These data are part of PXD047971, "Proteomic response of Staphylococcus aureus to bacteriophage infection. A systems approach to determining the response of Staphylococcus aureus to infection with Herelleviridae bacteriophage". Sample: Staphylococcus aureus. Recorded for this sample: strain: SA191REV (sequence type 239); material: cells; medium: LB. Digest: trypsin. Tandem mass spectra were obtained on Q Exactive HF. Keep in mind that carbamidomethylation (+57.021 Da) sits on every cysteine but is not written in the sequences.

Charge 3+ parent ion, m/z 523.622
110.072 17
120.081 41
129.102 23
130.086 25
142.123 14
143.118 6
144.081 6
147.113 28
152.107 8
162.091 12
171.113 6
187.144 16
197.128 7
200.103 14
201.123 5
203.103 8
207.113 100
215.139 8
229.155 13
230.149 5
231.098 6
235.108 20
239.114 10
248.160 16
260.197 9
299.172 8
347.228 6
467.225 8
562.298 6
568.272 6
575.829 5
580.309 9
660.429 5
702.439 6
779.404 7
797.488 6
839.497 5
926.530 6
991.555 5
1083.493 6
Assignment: LTEDGLTHTLDIIK 90%
Mods: none | Formula: C69H117N17O24 | Theoretical neutral mass: 1567.8457 Da | Backbone bonds with an ion: 6 of 13 | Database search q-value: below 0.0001 | Residues the ladder does not order: L1-T2, E3-T7, T9-D11
Fragment ions:
110.072 17 immonium H
120.081 41 none
129.102 23 y1-H2O
130.086 25 y1-NH3
142.123 14 none
143.118 6 none
144.081 6 none
147.113 28 y1
152.107 8 none
162.091 12 none
171.113 6 none
187.144 16 y3 2+
197.128 7 b2-H2O
200.103 14 none
201.123 5 none
203.103 8 none
207.113 100 none
215.139 8 b2
229.155 13 none
230.149 5 none
231.098 6 none
235.108 20 none
239.114 10 none
248.160 16 none
260.197 9 y2
299.172 8 none
347.228 6 none
467.225 8 HTLD internal
562.298 6 none
568.272 6 none
575.829 5 none
580.309 9 none
660.429 5 none
702.439 6 y6
779.404 7 none
797.488 6 none
839.497 5 y7
926.530 6 none
991.555 5 none
1083.493 6 none